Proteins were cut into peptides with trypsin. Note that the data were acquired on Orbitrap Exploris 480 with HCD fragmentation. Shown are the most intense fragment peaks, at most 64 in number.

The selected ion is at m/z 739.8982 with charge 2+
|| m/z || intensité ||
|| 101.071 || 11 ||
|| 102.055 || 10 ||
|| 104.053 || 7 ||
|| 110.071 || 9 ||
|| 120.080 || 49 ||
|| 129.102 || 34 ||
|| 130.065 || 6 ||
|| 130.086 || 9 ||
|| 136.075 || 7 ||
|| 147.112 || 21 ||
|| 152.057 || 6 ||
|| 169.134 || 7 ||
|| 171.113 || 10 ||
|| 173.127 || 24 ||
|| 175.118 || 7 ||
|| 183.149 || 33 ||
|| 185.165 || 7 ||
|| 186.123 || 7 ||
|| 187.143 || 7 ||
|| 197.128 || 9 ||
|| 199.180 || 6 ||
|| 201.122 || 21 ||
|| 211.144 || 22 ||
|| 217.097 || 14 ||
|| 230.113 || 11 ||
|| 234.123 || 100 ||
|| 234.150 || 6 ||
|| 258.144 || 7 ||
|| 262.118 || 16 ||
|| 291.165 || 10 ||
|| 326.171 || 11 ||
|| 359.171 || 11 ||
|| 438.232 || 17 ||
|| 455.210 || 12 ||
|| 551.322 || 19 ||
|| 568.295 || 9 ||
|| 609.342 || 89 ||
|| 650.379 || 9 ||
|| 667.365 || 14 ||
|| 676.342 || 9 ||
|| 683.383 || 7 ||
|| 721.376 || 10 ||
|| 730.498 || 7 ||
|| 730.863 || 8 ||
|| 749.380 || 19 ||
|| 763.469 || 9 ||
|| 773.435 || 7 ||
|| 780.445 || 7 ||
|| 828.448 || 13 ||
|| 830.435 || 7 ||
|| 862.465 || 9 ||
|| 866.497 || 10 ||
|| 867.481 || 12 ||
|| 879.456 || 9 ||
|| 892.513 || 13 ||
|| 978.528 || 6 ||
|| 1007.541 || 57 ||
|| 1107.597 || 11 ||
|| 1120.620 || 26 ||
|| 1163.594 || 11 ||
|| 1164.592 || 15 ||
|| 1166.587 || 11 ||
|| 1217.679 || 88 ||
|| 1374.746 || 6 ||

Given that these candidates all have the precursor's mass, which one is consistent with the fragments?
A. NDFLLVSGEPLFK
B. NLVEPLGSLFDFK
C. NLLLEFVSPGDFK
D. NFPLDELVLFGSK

The answer is D, NFPLDELVLFGSK.

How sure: 0.99
Annotated peaks: a2 at 234.123, y11^2 at 609.342, y11 at 1217.679, y9 at 1007.541, Imm-F at 120.080, y1-H2O at 129.102, internal-PL-CO at 183.149, y10 at 1120.620, internal-PL at 211.144, y1 at 147.112, y5 at 551.322, y4 at 438.232, b2 at 262.118, internal-PLDELV at 667.365, y8 at 892.513, internal-PLDE at 455.210, internal-PLD at 326.171, b3 at 359.171, y3 at 291.165, Imm-E at 102.055, y6 at 650.379, y7 at 763.469, internal-PLDEL at 568.295, y1-NH3 at 130.086